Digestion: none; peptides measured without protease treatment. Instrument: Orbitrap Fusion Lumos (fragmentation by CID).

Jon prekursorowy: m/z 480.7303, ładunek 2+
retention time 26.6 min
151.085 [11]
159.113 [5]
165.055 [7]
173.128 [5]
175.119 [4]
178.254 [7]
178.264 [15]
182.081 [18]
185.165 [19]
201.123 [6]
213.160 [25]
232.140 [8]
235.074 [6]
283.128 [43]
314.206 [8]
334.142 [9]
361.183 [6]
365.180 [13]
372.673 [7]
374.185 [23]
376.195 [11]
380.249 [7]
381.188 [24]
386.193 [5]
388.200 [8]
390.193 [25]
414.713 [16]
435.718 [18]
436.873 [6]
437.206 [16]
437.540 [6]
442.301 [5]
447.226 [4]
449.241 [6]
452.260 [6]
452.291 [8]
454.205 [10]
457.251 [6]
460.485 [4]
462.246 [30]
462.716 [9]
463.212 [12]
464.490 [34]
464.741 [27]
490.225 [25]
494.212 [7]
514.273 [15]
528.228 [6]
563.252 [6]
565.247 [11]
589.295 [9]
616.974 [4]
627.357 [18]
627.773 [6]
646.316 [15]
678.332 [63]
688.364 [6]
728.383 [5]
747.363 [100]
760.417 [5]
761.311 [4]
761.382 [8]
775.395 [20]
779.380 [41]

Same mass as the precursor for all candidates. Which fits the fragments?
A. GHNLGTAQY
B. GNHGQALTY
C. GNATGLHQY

The peptide is GNHGQALTY (B). Matched b and y fragment ions: 3 for A, 7 for B and 3 for C.

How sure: 95%
Peak assignments:
182.081 y1
283.128 y2
381.188 b8-H2O 2+
386.193 y7-H2O 2+
390.193 b8 2+
449.241 y4-H2O
494.212 b5
565.247 b6
678.332 b7
779.380 b8